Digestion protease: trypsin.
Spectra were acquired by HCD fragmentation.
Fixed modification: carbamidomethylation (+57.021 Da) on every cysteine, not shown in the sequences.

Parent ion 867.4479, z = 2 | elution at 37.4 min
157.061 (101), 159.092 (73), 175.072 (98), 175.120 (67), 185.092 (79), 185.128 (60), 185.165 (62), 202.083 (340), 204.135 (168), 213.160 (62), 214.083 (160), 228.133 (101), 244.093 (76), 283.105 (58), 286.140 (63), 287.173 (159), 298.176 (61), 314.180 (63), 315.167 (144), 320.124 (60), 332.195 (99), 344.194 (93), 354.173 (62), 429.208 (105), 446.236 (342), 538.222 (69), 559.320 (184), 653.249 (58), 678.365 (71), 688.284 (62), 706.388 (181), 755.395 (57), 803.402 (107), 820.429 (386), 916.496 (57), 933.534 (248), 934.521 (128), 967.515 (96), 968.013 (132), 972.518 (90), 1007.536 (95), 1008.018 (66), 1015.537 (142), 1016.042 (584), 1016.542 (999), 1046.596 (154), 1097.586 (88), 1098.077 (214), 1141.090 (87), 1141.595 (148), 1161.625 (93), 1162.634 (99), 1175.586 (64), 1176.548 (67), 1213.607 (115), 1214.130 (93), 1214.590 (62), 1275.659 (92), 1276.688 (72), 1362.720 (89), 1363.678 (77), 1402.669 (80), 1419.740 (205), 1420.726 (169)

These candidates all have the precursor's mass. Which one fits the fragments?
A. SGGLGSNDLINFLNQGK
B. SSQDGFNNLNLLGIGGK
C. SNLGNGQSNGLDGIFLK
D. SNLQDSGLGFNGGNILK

Option A.

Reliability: very strong, 99%
Peak labels:
- b3, 202.08
- y2, 204.14
- internal GGL, 228.13
- a4, 287.17
- y3-H2O, 314.18
- b4, 315.17
- y3, 332.20
- b5-H2O, 354.17
- y4-NH3, 429.21
- y4, 446.24
- y5, 559.32
- b8, 688.28
- y6, 706.39
- y7-NH3, 803.40
- y7, 820.43
- y8-NH3, 916.50
- y9, 1046.60
- y10, 1161.63
- y10 13C, 1162.63
- b12, 1175.59
- y11, 1275.66
- y12, 1362.72
- b14, 1402.67
- y13, 1419.74